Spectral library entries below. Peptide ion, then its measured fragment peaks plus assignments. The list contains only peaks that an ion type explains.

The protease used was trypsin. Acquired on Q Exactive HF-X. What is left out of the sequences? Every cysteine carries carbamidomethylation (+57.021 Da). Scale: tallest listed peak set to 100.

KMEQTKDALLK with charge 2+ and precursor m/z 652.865
101.071	5 <imm. Q>
101.108	6 <a1>
129.102	100 <y1-H2O>
130.086	28 <y1-NH3>
147.113	45 <y1>
242.186	5 <y2-H2O>
260.143	5 <b2>
260.197	24 <y2>
389.186	6 <b3>
444.319	14 <y4>
466.730	5 <b8++>
514.295	7 <y9-H2O++>
523.271	5 <b9++>
559.346	6 <y5>
579.813	5 <b10++>
588.819	16 <y10++>
618.292	5 <b5>
643.861	8 <precursor-H2O++>
644.356	15 <precursor-NH3++>
687.442	7 <y6>
746.389	5 <b6>
788.488	14 <y7>
861.415	8 <b7>
916.549	9 <y8>
932.452	6 <b8>
1158.623	17 <b10>
1176.631	21 <y10>
Match probability: 99%

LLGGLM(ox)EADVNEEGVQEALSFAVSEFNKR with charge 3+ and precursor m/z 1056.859
101.071	24 <imm. Q>
102.055	13 <imm. E>
120.081	58 <imm. F>
175.119	26 <y1>
199.180	39 <a2>
227.175	17 <b2>
228.134	33 <int. VQ>
258.108	25 <int. QE>
313.223	16 <a4>
329.145	20 <int. DVN>
341.218	25 <b4>
375.169	14 <int. GGLM(ox)>
564.324	17 <y4>
780.399	63 <y6>
879.468	41 <y7>
891.459	13 <y16++>
950.505	52 <y8>
1015.514	15 <b10>
1077.525	27 <y19++>
1097.574	43 <y9>
1127.063	18 <y20++>
1184.602	100 <y10>
1220.093	19 <y22++>
1284.617	15 <y23++>
1297.691	41 <y11>
1368.727	33 <y12>
1497.770	21 <y13>
1625.828	20 <y14>
Match probability: 99%

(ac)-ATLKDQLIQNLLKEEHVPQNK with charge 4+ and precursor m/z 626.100
101.071	19 <imm. Q>
110.071	28 <imm. H>
129.102	73 <y1-H2O>
130.086	12 <y1-NH3>
147.113	25 <y1>
215.102	16 <b2>
226.119	25 <int. PQ>
261.155	22 <y2>
310.176	10 <b3-H2O>
328.187	12 <b3>
486.267	100 <y4>
611.334	13 <y10++>
699.363	32 <b6>
724.896	21 <y12++>
780.412	22 <y13-NH3++>
788.924	11 <y13++>
812.452	25 <b7>
851.437	10 <y7>
890.494	11 <b15++>
Match probability: 99%